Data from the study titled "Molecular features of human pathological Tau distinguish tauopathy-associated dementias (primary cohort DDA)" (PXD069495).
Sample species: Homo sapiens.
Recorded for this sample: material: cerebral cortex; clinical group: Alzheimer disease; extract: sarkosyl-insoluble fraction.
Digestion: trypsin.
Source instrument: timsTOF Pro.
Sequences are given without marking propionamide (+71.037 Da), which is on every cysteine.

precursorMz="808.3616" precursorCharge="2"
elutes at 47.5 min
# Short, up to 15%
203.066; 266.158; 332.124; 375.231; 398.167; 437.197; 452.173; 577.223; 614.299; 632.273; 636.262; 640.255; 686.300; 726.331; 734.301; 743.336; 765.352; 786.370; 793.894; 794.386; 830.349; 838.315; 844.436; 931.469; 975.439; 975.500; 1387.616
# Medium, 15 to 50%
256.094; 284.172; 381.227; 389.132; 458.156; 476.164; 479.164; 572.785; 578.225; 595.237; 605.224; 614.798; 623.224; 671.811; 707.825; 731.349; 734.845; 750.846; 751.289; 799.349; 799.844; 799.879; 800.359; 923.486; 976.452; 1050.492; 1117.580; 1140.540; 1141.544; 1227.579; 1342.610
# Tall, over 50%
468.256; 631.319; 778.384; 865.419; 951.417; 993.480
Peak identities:
- 284.172: y2
- 381.227: y3
- 468.256: y4
- 631.319: y5
- 778.384: y6
- 865.419: y7
- 993.480: y8
- 1140.540: y9
- 1227.579: y10
- 614.299: y10 2+
- 1342.610: y11
- 671.811: y11 2+
- 750.846: y13 2+
- 203.066: b2
- 389.132: b4
- 476.164: b5
- 623.224: b6
- 751.289: b7
- 838.315: b8
- 976.452: y8-NH3
- 256.094: b3-H2O
- 458.156: b5-H2O
- 605.224: b6-H2O
- 595.237: a6
- 799.349: precursor-H2O 2+
- 799.844: precursor-NH3 2+
- 1141.544: y9 isotope
Best match: DSADSFQSFYSPHK 99%
Modifications: none
Precursor mass error: +8.4 ppm
Matched intensity: 61%
Source protein: Syntaxin-binding protein 1 (STXBP1, P61764)
Protein's organism: Homo sapiens
Cleavage: one end was not made by the enzyme
Order not shown by the fragments: H13-K14